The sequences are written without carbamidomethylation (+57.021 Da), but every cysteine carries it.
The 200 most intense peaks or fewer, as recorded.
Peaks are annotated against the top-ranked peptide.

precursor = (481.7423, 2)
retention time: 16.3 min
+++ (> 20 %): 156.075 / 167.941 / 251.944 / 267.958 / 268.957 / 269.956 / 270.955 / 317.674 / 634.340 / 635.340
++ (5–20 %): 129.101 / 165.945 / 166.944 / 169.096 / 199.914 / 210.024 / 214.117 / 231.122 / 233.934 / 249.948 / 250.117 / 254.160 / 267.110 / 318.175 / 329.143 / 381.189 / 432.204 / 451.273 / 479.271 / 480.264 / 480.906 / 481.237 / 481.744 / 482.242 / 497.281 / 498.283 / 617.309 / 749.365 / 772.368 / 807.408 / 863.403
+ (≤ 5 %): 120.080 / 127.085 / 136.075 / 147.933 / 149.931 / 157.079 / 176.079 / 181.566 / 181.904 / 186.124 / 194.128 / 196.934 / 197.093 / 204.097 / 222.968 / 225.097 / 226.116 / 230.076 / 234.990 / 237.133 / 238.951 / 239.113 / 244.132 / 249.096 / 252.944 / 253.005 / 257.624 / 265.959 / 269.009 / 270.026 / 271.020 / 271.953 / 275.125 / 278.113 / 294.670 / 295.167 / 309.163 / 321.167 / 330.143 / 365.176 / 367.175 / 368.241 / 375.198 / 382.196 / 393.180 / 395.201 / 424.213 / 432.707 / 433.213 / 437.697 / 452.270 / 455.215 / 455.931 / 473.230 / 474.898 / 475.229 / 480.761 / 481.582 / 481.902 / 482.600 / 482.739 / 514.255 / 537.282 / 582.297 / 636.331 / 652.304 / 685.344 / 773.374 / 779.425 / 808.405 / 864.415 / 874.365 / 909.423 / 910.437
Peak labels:
y5 634.34
y5++ 317.67
y1 156.08
y5 isotope 635.34
int. PRPQ 479.27
precursor++ 481.74
precursor++ isotope 482.24
y5++ isotope 318.18
b3 329.14
y3 381.19
y7 863.40
b2 214.12
b7 807.41
y2-NH3 267.11
y6 749.37
y5-NH3 617.31
y7++ 432.20
b7 isotope 808.41
b2-NH3 197.09
precursor-NH3++ 473.23
b7-H2O++ 395.20
y5-NH3++ 309.16
y4 537.28
a2 186.12
b5 582.30
y7++ 2nd isotope 433.21
y7++ isotope 432.71
y1 isotope 157.08
Match: VNDPRPQH
Confidence: very high
Modifications: none
Chemical formula: C40H63N15O13
Share of listed intensity explained: 36%
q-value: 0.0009
Protein: Bleomycin hydrolase (BLMH, Q13867)
Location: 271-278
Order not fixed by the main ion series: P6-Q7

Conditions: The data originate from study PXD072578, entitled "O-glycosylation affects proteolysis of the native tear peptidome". Sample: Homo sapiens. Conditions of this sample: material: tear fluid; extract: endogenous peptides (10 kDa filtrate). The experiment did not involve protease digestion of the sample. Setup: Orbitrap Eclipse, HCD.